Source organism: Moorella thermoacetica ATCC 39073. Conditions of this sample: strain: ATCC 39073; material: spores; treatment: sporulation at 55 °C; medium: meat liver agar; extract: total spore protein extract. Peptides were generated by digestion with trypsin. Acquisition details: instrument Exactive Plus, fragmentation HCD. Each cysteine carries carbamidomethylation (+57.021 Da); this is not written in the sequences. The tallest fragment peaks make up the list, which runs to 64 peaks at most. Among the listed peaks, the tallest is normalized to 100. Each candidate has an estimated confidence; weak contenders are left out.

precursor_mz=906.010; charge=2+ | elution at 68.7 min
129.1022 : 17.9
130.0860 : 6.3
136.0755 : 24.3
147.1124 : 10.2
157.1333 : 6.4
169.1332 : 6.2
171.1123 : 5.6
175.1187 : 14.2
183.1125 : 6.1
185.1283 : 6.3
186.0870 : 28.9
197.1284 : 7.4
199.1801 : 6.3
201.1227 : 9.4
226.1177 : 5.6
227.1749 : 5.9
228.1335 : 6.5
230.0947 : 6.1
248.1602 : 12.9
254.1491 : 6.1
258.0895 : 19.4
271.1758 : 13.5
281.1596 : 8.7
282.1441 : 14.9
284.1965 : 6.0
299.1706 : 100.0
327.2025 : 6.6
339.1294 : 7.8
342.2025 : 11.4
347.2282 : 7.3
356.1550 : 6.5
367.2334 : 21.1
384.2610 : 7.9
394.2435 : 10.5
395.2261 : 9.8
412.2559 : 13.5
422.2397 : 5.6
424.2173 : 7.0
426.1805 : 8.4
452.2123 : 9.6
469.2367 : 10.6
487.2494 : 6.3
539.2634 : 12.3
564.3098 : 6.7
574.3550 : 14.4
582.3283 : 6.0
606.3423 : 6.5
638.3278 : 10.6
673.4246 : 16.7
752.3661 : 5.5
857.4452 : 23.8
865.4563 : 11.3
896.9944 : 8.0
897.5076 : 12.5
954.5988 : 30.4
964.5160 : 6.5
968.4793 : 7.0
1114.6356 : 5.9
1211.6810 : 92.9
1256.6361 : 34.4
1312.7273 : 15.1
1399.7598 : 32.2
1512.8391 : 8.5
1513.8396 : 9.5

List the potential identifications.
QGLISTPCPAIVNLVTK
Estimated probability: 99%

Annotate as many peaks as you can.
129.10 → y(1)-H2O
130.09 → y(1)-NH3
147.11 → y(1)
157.13 → internal AI-CO
171.11 → internal GL
183.11 → internal IS-H2O
185.13 → internal AI
186.09 → b(2)
199.18 → internal LI-CO
201.12 → internal IS
227.17 → internal LI
228.13 → internal NL
230.09 → internal PC-CO
248.16 → y(2)
258.09 → internal PC
271.18 → a(3)
281.16 → b(3)-H2O
282.14 → b(3)-NH3
284.20 → internal GLI
299.17 → b(3)
327.20 → internal IVN
347.23 → y(3)
384.26 → a(4)
394.24 → b(4)-H2O
395.23 → b(4)-NH3
412.26 → b(4)
426.18 → internal PCPA
539.26 → internal PCPAI
574.36 → y(5)
582.33 → b(6)-H2O
606.34 → y(11) 2+
638.33 → internal PCPAIV
673.42 → y(6)
896.99 → p-H2O 2+
954.60 → y(9)
1114.64 → y(10)
1211.68 → y(11)
1312.73 → y(12)
1399.76 → y(13)
1512.84 → y(14)
1513.84 → y(14) isotope

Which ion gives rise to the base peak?
It is b(3) at m/z 299.1706: the first 3 residues (QGL), charge 1+.

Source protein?
Sigma54 specific transcriptional regulator, Fis family (Moth_1713, Q2RHS4), residues 131 to 147; number of other genes with the same peptide: 1.

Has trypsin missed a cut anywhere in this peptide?
Zero.